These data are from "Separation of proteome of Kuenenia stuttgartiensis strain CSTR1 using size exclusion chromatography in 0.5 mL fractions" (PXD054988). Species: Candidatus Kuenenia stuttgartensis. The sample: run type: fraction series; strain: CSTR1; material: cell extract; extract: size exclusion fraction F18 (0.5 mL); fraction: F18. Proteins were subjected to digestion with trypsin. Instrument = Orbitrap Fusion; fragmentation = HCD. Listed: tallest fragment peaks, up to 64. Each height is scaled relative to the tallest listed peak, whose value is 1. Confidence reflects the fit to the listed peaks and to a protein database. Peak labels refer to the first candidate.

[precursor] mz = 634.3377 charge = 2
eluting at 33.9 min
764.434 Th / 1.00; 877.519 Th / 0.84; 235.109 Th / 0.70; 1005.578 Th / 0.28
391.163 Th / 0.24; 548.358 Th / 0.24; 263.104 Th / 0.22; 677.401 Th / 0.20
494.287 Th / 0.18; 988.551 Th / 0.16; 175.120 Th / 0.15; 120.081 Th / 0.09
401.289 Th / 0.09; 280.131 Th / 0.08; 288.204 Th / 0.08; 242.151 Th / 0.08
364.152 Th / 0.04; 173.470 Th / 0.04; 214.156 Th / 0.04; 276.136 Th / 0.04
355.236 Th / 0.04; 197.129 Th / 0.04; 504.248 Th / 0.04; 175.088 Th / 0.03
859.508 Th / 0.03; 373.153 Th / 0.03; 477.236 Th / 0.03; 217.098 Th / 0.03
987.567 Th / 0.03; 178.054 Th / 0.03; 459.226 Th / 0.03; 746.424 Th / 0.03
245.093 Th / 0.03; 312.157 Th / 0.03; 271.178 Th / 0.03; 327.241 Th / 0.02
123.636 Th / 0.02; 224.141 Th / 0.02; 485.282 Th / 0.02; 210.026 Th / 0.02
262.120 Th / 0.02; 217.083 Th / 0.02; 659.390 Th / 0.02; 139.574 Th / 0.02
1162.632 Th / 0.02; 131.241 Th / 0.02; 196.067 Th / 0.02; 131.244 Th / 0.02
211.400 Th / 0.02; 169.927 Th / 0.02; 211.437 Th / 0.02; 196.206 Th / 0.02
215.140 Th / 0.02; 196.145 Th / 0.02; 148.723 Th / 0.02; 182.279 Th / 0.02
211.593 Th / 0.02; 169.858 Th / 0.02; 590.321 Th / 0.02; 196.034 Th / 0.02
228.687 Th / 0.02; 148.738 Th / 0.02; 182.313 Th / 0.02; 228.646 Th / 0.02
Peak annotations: y1 175.120, y2 288.204, y3 401.289, y4 548.358, y5 677.401, y6 764.434, y7 877.519, y8 1005.578, b2 263.104, b3 391.163, b4 504.248, y2-17 271.178, y5-18 659.390, y6-18 746.424, y7-18 859.508, y8-18 987.567, y8-17 988.551, y8-18^2 494.287, b2-18 245.093, b3-18 373.153, a2 235.109, QL-28 internal 214.156, SE internal 217.083, QL internal 242.151, FQ internal 276.136, SEF internal 364.152, LSEF internal 477.236, immonium F 120.081
Rank 1: DFQLSEFLIR
Certainty: 0.99
Modified residues: none; Formula: C59H90N14O17; Matched intensity: 85%; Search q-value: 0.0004; Measured neutral mass: 1266.661 Da; Stretches of unproven order: D1-F2